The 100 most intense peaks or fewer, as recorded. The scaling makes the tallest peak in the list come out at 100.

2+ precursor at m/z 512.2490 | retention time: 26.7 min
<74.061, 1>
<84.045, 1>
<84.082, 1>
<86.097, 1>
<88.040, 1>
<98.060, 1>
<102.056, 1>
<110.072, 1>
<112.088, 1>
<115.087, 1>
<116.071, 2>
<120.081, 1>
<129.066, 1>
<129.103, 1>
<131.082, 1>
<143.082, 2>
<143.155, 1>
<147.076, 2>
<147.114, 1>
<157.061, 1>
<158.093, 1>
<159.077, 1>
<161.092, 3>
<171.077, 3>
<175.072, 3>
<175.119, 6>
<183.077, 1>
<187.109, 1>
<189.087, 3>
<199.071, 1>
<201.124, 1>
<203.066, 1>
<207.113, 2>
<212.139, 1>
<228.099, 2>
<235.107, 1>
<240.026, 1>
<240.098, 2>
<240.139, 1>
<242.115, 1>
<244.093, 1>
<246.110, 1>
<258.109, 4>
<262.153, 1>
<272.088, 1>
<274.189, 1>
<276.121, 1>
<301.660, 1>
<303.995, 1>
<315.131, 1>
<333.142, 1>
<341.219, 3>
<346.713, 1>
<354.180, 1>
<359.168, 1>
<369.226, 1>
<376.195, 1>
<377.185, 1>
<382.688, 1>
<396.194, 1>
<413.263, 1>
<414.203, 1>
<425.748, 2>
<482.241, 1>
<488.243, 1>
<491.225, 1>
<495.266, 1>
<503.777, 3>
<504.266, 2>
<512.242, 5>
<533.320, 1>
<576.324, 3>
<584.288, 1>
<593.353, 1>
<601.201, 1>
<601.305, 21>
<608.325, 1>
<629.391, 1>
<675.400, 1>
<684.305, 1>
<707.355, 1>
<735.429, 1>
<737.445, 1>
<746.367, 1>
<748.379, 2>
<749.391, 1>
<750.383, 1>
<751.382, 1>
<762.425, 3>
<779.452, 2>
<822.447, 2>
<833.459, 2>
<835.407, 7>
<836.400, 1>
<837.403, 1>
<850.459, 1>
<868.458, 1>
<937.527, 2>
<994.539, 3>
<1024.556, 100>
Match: STSFPQNSR
Assignment confidence: very strong
Modified residues: none
Theoretical neutral mass: 1022.4781 Da
Bonds covered: 6 of 8
Protein match: Histone-lysine N-methyltransferase SETD5 (SETD5, Q9C0A6)
Protein positions: 1371-1379
Taxon: Homo sapiens
Precursor neutral mass: 1022.483 Da
Stretches of unproven order: S1-T2, P5-Q6
Peaks accounted for: 74.061 = imm(T); 84.045 = imm(Q-NH3); 112.088 = imm(R-NH3); 120.081 = imm(F); 158.093 = y1-NH3; 161.092 = a2; 171.077 = b2-H2O; 175.119 = y1; 189.087 = b2; 258.109 = b3-H2O; 262.153 = y2; 276.121 = b3; 359.168 = y3-NH3; 376.195 = y3; 601.305 = y5; 748.379 = y6; 835.407 = y7
Apparently also in the isolation window: SSASVYRVR, 2+, precursor 512.78. Ions: 175.072 = b2; 246.110 = b3; 274.189 = y2; 333.142 = b4; 593.353 = y4; 779.452 = y6; 937.527 = y8

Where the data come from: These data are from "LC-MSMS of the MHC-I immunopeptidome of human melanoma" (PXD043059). organism=Homo sapiens. Recorded for this sample: extract: MHC class I immunoprecipitated peptides. The experiment did not involve protease digestion of the sample. The experiment used orbitrap as its mass spectrometer.